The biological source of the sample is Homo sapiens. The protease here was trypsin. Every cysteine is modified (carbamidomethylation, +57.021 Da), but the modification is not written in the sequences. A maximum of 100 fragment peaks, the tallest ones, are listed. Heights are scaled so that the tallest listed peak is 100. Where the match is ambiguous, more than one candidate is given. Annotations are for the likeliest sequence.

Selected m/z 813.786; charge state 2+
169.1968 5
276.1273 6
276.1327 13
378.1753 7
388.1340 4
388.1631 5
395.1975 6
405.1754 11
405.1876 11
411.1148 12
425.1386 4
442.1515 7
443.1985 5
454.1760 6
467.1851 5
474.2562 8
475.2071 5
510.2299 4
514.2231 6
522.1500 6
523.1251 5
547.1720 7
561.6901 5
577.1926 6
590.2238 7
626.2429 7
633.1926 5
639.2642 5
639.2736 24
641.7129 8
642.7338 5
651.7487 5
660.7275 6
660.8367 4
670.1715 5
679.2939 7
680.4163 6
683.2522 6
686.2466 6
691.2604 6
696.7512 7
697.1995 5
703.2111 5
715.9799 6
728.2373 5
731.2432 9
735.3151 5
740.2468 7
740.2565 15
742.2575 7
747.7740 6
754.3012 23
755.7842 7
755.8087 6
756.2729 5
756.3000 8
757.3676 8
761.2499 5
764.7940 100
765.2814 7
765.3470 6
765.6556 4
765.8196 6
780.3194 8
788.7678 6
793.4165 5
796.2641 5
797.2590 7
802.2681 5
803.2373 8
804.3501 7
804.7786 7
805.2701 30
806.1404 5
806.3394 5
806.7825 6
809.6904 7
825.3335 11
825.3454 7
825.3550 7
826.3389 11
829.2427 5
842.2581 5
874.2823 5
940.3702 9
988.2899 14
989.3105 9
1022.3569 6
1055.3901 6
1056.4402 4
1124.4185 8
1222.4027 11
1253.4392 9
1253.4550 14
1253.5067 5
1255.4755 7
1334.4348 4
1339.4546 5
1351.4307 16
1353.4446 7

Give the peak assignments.
395.1975 is y3 | 510.2299 is y4 | 639.2736 is y5 | 754.3012 is y6 | 825.3335 is y7 | 940.3702 is y8 | 1055.3901 is y9 | 1222.4027 is y10 | 1351.4307 is y11 | 740.2468 is y12++ | 276.1327 is b2 | 405.1754 is b3 | 988.2899 is b8 | 378.1753 is y3-NH3 | 1124.4185 is y10-H3PO4 | 1253.4550 is y11-H3PO4 | 691.2604 is y12-H3PO4++ | 731.2432 is y12-H2O++ | 670.1715 is b5-NH3 | 764.7940 is precursor-H3PO4++ | 804.7786 is precursor-H2O++ | 805.2701 is precursor-NH3++ | 826.3389 is y7 isotope

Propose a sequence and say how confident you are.
  FQES[Phospho]DDADEDYGR, probability 99%

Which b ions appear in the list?
b2, b3 and b8.